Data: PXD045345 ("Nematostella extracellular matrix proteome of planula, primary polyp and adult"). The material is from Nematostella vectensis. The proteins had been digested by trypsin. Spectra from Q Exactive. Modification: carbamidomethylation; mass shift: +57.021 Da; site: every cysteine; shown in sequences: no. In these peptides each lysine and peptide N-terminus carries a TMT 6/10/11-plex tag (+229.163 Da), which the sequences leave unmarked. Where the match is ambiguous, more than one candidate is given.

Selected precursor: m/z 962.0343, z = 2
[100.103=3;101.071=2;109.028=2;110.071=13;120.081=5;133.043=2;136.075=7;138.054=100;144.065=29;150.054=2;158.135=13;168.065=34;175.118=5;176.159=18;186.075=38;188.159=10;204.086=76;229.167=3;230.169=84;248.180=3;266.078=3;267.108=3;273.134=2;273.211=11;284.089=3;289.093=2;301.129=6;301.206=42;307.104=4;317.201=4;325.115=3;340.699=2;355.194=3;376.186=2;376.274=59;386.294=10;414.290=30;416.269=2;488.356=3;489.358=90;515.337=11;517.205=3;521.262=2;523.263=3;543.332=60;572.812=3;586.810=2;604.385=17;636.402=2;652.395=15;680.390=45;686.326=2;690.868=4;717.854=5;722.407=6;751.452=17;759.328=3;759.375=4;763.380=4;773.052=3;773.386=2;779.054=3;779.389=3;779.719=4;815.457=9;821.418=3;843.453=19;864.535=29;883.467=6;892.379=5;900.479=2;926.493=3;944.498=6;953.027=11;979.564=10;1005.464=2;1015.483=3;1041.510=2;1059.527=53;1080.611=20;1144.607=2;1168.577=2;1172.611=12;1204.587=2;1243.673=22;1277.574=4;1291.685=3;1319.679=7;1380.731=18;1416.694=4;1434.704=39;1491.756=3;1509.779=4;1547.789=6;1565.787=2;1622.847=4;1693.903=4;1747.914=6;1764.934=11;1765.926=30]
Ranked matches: {"ALEHYTDIFDIK": "99%"}
Calculated monoisotopic mass: 1922.0555 Da
Explained intensity: 62%
Protein: Clathrin heavy chain (NEMVEDRAFT_v1g163153, A7RVC0)
Protein's organism: Nematostella vectensis
Ion assignments: y1 (376.274); y2 (489.358); y3 (604.385); y4 (751.452); y5 (864.535); y6 (979.564); y7 (1080.611); y8 (1243.673); y9 (1380.731); y9²⁺ (690.868); y10 (1509.779); y11 (1622.847); b1 (301.206); b2 (414.290); b3 (543.332); b4 (680.390); b5 (843.453); b6 (944.498); b7 (1059.527); b8 (1172.611); b8²⁺ (586.810); b9 (1319.679); b10 (1434.704); b10²⁺ (717.854); b11 (1547.789); y10-H2O (1491.756); b6-H2O (926.493); b7-H2O (1041.510); b7-H2O²⁺ (521.262); b10-H2O (1416.694); a1 (273.211); a2 (386.294); a3 (515.337); a4 (652.395); a5 (815.457); a9 (1291.685); precursor-H2O²⁺ (953.027); int. EH (267.108); int. HY-CO (273.134); int. HY (301.129); int. DIF (376.186); int. HYTD (517.205); immonium H (110.071); immonium F (120.081); immonium Y (136.075); tag ion (230.169)